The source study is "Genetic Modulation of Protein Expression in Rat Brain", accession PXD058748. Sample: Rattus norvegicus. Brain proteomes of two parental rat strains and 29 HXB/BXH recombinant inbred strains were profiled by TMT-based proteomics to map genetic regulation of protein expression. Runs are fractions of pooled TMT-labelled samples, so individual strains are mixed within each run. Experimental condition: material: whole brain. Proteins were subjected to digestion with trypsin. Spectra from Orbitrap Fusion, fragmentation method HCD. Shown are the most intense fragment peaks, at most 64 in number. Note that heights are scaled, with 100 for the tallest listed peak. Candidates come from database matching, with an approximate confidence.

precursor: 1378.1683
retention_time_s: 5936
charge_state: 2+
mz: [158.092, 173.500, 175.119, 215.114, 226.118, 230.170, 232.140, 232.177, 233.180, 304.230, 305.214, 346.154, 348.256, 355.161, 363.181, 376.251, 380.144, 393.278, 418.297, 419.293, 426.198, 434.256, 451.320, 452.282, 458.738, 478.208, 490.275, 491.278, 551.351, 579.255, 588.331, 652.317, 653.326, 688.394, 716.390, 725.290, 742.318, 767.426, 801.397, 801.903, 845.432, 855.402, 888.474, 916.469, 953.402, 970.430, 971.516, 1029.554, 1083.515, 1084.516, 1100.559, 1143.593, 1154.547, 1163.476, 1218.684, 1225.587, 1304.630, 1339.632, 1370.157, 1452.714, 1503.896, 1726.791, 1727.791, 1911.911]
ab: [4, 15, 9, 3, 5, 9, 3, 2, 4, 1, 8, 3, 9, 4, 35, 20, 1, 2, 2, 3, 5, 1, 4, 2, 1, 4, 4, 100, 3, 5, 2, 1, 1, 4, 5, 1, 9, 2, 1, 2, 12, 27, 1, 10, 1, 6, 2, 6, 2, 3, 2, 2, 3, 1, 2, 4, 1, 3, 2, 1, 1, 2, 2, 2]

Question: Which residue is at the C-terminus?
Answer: Arginine (R)

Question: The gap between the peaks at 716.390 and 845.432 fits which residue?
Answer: Gap 129.042: glutamate (E), residue mass 129.043.

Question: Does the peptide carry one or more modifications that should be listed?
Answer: Modified: yes (a TMTpro tag on the N-terminus and carbamidomethylation on C9).

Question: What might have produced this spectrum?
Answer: (tmtpro)-ADPQEAINC(cam)LNAAIDIYTDMGR (99%)

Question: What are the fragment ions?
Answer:
* 491.28 = b2
* 363.18 = y3
* 855.40 = y7
* 376.25 = b1
* 845.43 = b5
* 916.47 = b6
* 175.12 = y1
* 742.32 = y6
* 348.26 = a1
* 305.21 = cleaved tag
* 1029.55 = b7
* 970.43 = y8
* 579.26 = y5
* 716.39 = b4
* 426.20 = PQEA internal
* 226.12 = PQ internal
* 1225.59 = y11
* 355.16 = PQE internal
* 478.21 = y4
* 158.09 = y1-NH3
* 688.39 = a4
* 232.14 = y2
* 1084.52 = y19++
* 215.11 = y2-NH3
* 1154.55 = y10
* 1339.63 = y12
* 346.15 = y3-NH3
* 1727.79 = y15 iso1
* 1726.79 = y15
* 1083.52 = y9
* 1143.59 = b8
* 588.33 = b3
* 725.29 = y6-NH3
* 380.14 = YTD internal
* 888.47 = a6
* 953.40 = y8-NH3
* 1452.71 = y13
* 653.33 = PQEAIN internal

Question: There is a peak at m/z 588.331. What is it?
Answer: The ion b3 gives the peak at m/z 588.331; it corresponds to the first 3 residues (ADP), charge 1+.

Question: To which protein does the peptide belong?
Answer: Beta-soluble NSF attachment protein (Napb, P85969), residues 95 to 116.

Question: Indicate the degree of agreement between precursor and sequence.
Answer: Error -2.1 ppm vs. calculated m/z 1378.1712.

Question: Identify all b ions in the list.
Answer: b1, b2, b3, b4, b5, b6, b7 and b8.